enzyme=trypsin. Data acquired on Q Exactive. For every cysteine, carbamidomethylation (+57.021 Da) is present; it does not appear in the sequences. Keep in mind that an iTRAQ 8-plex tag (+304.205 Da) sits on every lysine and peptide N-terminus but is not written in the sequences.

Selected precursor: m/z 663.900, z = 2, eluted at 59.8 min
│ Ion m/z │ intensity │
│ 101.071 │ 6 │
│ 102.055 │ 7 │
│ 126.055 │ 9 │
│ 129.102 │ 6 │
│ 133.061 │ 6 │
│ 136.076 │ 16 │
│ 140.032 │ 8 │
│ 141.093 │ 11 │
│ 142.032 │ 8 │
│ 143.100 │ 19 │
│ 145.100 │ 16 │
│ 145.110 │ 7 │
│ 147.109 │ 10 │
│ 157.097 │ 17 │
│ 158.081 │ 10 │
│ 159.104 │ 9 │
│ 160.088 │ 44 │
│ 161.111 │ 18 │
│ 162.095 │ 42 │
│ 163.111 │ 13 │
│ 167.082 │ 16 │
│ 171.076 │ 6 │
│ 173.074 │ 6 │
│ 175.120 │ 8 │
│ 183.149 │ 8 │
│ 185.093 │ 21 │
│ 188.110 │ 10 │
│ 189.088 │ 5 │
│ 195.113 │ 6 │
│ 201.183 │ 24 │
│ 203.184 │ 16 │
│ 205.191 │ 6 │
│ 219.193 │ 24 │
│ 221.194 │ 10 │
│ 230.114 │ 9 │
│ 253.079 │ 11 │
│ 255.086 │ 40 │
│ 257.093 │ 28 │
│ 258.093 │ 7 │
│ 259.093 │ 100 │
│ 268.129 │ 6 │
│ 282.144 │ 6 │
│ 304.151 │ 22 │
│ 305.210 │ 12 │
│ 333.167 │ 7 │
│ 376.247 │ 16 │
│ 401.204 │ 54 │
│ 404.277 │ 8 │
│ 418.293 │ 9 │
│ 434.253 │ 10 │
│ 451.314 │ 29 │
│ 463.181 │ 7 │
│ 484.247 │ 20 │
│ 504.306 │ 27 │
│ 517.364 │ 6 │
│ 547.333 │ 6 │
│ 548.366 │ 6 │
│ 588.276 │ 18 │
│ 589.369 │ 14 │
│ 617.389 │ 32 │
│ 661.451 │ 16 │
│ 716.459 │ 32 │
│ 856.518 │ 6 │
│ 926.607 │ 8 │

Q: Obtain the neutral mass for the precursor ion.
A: Computed: 1325.785 Da. Method: (m/z − 1.00728) × 2.

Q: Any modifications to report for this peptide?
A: Negative.

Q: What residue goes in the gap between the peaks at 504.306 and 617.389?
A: The gap equals 113.083 and corresponds to leucine or isoleucine (L/I), which has a residue mass of 113.084.

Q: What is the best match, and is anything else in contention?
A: AQLVPLPPST (prob. 0.99)

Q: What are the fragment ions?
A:
401.204: y4+
716.459: b4+
617.389: b3+
504.306: b2+
304.151: y3+
376.247: b1+
305.210: whole tag
926.607: b6+
102.055: y1-H2O+
101.071: immonium Q
189.088: y2-H2O+

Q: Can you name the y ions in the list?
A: y3 and y4.